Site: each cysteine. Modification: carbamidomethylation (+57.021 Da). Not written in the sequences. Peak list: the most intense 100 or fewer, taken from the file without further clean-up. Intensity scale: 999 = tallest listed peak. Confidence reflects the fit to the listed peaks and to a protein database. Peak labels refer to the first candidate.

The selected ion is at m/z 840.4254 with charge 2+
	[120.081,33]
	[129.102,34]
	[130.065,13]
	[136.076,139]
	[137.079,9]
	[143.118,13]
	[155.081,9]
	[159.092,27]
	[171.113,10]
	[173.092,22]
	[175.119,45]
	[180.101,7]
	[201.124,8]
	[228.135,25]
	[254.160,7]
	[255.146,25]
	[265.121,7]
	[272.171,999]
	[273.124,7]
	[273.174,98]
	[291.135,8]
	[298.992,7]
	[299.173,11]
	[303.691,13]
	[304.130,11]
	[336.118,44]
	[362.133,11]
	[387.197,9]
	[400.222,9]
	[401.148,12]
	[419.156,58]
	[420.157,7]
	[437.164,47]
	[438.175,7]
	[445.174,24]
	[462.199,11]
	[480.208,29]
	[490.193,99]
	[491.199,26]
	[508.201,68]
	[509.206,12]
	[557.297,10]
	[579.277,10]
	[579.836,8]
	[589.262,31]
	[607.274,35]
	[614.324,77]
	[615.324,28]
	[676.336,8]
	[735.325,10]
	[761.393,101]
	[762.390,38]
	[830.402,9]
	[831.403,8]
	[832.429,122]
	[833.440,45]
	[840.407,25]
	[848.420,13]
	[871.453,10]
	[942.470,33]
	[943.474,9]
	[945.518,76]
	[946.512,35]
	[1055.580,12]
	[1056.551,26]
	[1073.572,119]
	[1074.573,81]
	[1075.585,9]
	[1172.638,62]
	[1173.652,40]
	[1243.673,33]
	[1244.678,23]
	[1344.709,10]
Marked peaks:
* 175.119 = y1 +R
* 272.171 = y2 +P
* 387.197 = y3 +D
* 557.297 = y5 +AV
* 614.324 = y6 +G
* 761.393 = y7 +F
* 832.429 = y8 +A
* 945.518 = y9 +L
* 1073.572 = y10 +Q
* 1172.638 = y11 +V
* 1243.673 = y12 +A
* 1344.709 = y13 +T
* 336.118 = b3 +DGY
* 437.164 = b4 +T
* 508.201 = b5 +A
* 607.274 = b6 +V
* 735.325 = b7 +Q
* 848.420 = b8 +L
* 254.160 = y2-H2O
* 255.146 = y2-NH3
* 1056.551 = y10-NH3
* 419.156 = b4-H2O
* 490.193 = b5-H2O
* 589.262 = b6-H2O
* 830.402 = b8-H2O
* 480.208 = a5
* 579.277 = a6
* 143.118 = int(AV-CO)
* 155.081 = int(TA-H2O)
* 171.113 = int(AV)
* 173.092 = int(TA)
* 228.135 = int(VQ)
* 299.173 = int(AVQ)
* 120.081 = immonium F
* 136.076 = immonium Y
* 137.079 = immonium Y isotope
* 273.174 = y2 isotope
* 420.157 = b4-H2O isotope
* 491.199 = b5-H2O isotope
* 509.206 = b5 isotope
* 615.324 = y6 isotope
* 762.390 = y7 isotope
* 831.403 = b8-H2O isotope
* 1074.573 = y10 isotope
* 1075.585 = y10 2nd isotope
* 1244.678 = y12 isotope
Top hit: DGYTAVQLAFGAVDPR, very strong
Modified residues: none | Theoretical neutral mass: 1678.8315 Da | Mass error: +2.8 ppm | Cleavages seen: 12 of 15 | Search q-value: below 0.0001 | Taxon: Amycolatopsis mediterranei | Measured neutral mass: 1678.836 Da | Order taken from the database: D1-Y3, A12-V13

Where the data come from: Material from Amycolatopsis mediterranei S699 was analysed. Experimental condition: material: cells. The protein sample was treated with trypsin for digestion. Instrument for these spectra: Q Exactive.